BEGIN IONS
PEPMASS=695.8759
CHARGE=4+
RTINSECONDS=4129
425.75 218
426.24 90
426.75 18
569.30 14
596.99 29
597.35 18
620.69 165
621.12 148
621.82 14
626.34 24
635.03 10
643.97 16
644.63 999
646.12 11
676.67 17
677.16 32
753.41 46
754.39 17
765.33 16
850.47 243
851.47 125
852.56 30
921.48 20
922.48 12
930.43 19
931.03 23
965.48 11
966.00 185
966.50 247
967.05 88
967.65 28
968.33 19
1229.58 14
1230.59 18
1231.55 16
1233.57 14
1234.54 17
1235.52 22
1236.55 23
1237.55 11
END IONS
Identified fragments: y7 753.41; y8 +P 850.47; y8²⁺ 425.75; b12³⁺ 596.99; b13³⁺ +A 620.69; b14²⁺ +A 966.50; b14³⁺ 644.63; y7+i 754.39; y8+i 851.47
Hits:
1) [+304.2071]-QLRPEHFQEVGYAAPPSPPLSR (low, 60%)

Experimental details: Source species: Macaca mulatta. Recorded for this sample: run type: fraction series; material: seminal fluid; mixed conditions: pre-THC, moderate THC, heavy THC and post-discontinuation samples plus pooled reference. Proteolysis: trypsin. The spectra were recorded on Orbitrap Fusion. Fragment m/z values are accurate only to about 0.5.